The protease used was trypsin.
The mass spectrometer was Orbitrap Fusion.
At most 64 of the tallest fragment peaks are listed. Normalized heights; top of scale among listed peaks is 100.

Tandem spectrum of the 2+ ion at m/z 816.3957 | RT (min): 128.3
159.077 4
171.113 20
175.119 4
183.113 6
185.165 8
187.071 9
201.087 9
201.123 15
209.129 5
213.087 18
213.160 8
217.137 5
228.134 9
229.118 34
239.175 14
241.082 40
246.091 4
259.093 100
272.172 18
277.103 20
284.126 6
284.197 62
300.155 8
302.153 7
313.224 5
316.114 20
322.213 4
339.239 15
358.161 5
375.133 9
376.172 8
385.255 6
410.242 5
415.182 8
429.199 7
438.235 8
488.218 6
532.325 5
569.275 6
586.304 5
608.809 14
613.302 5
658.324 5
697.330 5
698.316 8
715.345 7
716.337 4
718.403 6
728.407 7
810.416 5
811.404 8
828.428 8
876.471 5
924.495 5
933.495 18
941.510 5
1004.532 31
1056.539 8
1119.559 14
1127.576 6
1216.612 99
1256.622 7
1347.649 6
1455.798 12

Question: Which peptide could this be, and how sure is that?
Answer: {"GLGLNMELLDAEVEE": "confident"}

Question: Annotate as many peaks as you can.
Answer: 171.113 b2, 228.134 b3, 259.093 y2-H2O, 277.103 y2, 300.155 LDA internal, 316.114 DAE internal, 358.161 y3-H2O, 375.133 NME internal, 376.172 y3, 415.182 DAEV internal, 429.199 LDAE internal, 438.235 b5-NH3, 488.218 LNME internal, 569.275 b6-NH3, 586.304 b6, 697.330 b7-H2O, 698.316 b7-NH3, 715.345 b7, 810.416 b8-H2O, 811.404 b8-NH3, 828.428 b8, 924.495 b9-NH3, 941.510 b9, 1056.539 b10, 1127.576 b11, 1256.622 b12
Further peaks fit a co-eluting peptide: IGLMPDAGGTWFLPR (2+), giving 175.119 y1, 272.172 y2, 284.197 b3, 385.255 y3, 532.325 y4, 718.403 y5, 876.471 y7, 933.495 y8, 1004.532 y9, 1119.559 y10, 1216.612 y11, 1347.649 y12